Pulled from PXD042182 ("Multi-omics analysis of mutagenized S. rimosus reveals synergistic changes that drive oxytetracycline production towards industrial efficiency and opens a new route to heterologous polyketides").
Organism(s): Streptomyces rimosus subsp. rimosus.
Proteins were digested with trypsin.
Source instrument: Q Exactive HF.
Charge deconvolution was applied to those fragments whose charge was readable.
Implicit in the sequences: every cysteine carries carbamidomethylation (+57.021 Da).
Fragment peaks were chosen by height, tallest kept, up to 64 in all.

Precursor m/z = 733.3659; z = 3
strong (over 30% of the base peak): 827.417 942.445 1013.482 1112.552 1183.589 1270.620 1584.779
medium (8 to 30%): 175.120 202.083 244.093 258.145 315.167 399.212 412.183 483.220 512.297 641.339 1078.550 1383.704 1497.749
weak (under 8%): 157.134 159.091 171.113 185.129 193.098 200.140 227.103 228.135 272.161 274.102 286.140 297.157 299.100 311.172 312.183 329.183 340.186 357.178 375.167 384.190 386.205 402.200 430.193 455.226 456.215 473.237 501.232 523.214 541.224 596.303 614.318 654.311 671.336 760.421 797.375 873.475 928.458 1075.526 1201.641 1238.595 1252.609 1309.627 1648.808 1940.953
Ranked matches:
- SGIGDAISNISAVADWELSHR (confidence 0.99)
Monoisotopic mass: 2197.0764 Da
Bond coverage: 17 of 20
Assignments:
m/z 157.134: int AI-CO
m/z 159.091: immonium W
m/z 171.113: int GI
m/z 175.120: y1
m/z 185.129: int AI
m/z 200.140: int NI-CO
m/z 202.083: int SN
m/z 228.135: int NI
m/z 244.093: int GDA
m/z 258.145: b3
m/z 272.161: int AIS
m/z 286.140: int IGD
m/z 297.157: b4-H2O
m/z 315.167: b4
m/z 329.183: int SAVA
m/z 357.178: int IGDA
m/z 386.205: int AISN
m/z 399.212: y3
m/z 402.200: a5
m/z 412.183: b5-H2O
m/z 430.193: b5
m/z 473.237: a6
m/z 483.220: b6-H2O
m/z 501.232: b6
m/z 512.297: y4
m/z 596.303: b7-H2O
m/z 614.318: b7
m/z 641.339: y5
m/z 797.375: b9-H2O
m/z 827.417: y6
m/z 942.445: y7
m/z 1013.482: y8
m/z 1112.552: y9
m/z 1183.589: y10
m/z 1252.609: y11-H2O
m/z 1270.620: y11
m/z 1383.704: y12
m/z 1497.749: y13
m/z 1584.779: y14
m/z 1940.953: y18